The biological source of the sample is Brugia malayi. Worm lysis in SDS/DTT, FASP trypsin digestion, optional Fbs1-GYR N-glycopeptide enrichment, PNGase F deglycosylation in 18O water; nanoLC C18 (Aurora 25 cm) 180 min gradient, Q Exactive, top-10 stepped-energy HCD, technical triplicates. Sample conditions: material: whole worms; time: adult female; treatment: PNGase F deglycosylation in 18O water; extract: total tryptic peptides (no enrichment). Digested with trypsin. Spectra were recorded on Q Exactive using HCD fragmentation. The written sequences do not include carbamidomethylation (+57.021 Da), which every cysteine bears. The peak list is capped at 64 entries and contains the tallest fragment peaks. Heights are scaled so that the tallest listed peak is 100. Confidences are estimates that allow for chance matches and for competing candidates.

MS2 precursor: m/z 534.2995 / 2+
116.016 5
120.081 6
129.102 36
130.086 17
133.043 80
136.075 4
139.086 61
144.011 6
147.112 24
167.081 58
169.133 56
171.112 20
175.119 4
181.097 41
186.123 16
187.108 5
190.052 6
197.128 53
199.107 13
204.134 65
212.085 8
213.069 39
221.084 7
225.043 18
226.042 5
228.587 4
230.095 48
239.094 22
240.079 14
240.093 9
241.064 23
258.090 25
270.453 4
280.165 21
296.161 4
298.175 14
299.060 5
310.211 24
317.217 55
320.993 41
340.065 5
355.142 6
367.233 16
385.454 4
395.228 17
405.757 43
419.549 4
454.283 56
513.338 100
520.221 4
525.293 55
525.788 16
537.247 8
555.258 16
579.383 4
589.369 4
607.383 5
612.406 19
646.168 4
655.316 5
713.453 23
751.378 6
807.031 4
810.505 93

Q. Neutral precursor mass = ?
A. It is 1066.584 Da, since (m/z − 1.00728) × 2 gives that value.

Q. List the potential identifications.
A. CPPTVPVIGK, probability 99%

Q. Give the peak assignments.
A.
147.112 y1+
204.134 y2+
317.217 y3+
513.338 y5+
612.406 y6+
713.453 y7+
810.505 y8+
405.757 y8++
454.283 y9++
258.090 b2+
355.142 b3+
555.258 b5+
751.378 b7+
129.102 y1-H2O+
130.086 y1-NH3+
186.123 y2-H2O+
187.108 y2-NH3+
240.079 b2-H2O+
537.247 b5-H2O+
133.043 a1+
230.095 a2+
525.293 p-H2O++
525.788 p-NH3++
169.133 int(VP-CO)
171.112 int(IG)
181.097 int(PT-H2O)
197.128 int(VP)
199.107 int(PT)
280.165 int(PTV-H2O)
296.161 int(PPT)
298.175 int(PTV)
310.211 int(PVI)
367.233 int(PVIG)
395.228 int(PPTV)
607.383 int(PTVPVI)